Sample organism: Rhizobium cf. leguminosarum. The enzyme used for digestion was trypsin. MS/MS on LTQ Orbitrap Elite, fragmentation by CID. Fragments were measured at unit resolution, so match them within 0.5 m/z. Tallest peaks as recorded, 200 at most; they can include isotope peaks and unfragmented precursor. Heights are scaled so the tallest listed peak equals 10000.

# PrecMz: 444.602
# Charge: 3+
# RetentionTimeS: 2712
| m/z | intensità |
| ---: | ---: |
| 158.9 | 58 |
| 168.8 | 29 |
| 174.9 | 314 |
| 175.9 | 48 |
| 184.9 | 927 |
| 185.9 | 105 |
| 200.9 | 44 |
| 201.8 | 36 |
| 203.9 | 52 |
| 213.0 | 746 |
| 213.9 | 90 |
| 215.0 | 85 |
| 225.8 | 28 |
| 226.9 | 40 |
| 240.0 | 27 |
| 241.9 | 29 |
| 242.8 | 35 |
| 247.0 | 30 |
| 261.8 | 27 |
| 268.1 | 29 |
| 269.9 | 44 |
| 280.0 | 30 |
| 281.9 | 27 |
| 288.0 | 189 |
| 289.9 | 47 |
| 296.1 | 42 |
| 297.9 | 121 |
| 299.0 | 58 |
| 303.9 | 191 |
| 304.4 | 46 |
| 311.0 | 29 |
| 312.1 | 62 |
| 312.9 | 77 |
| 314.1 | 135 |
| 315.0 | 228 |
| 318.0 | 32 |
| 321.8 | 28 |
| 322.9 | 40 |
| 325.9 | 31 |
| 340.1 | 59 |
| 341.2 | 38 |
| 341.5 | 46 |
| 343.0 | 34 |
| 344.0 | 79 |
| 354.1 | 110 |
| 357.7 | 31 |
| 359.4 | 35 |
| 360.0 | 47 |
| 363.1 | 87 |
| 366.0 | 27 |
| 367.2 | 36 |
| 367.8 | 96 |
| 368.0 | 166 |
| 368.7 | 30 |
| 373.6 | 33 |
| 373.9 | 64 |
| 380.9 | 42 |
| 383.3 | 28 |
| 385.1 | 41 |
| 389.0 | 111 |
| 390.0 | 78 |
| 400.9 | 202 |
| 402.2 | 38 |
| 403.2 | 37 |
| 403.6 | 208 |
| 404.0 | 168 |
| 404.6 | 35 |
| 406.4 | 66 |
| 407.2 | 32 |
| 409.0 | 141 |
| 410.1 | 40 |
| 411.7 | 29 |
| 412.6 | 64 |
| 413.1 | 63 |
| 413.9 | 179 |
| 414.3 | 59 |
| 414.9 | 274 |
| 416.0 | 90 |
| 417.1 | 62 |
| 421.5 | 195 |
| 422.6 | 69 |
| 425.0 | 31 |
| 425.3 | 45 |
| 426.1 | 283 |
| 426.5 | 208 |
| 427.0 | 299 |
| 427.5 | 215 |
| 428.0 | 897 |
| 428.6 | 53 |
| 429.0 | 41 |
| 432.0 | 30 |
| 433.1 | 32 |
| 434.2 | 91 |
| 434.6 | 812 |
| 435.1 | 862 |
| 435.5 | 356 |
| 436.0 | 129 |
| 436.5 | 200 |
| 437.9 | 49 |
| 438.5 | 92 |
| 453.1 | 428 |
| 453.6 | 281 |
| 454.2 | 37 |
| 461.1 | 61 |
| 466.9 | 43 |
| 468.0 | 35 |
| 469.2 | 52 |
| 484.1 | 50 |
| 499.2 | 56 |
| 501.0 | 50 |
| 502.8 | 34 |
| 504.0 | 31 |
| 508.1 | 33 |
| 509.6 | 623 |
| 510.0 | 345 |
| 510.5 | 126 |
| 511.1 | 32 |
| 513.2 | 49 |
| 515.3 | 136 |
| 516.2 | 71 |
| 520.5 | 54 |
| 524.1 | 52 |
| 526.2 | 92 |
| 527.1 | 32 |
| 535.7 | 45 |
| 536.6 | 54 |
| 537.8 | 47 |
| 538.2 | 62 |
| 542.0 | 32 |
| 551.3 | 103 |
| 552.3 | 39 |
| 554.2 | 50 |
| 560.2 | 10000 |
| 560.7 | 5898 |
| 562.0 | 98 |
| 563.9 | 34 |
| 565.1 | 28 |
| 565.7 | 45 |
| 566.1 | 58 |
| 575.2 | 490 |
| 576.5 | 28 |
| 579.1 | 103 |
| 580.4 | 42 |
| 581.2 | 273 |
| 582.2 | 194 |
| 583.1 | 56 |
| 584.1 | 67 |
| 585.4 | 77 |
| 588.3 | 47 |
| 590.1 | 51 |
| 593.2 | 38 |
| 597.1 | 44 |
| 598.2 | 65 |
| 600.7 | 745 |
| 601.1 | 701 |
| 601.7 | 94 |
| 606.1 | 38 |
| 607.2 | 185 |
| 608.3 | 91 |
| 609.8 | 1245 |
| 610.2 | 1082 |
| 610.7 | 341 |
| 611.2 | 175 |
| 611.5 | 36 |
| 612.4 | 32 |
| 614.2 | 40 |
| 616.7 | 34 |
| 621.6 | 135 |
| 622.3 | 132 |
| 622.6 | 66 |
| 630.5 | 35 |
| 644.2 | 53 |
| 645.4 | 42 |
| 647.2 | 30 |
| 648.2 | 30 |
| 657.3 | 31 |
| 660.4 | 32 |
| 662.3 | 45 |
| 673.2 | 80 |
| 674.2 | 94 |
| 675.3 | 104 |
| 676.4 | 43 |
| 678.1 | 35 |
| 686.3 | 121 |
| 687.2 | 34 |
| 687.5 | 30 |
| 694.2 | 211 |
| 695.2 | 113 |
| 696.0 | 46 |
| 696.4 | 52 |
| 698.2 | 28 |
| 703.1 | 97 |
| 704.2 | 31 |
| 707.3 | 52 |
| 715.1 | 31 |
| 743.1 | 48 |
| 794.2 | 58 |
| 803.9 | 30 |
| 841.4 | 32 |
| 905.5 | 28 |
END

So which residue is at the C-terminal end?
K, that is, lysine.

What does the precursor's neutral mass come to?
It is 1330.784 Da, since (m/z − 1.00728) × 3 gives that value.

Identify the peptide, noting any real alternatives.
1) IVTLVAKPFSEK - near certain, 99%

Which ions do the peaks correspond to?
y4	510.0
y7²⁺	403.6
y8²⁺	453.1
y9²⁺	509.6
y10²⁺	560.2
y11²⁺	609.8
b2	213.0
b4	427.0
y11-H2O²⁺	600.7
a2	184.9

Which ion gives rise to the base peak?
It is y10²⁺ at m/z 560.2: the last 10 residues (TLVAKPFSEK), charge 2+.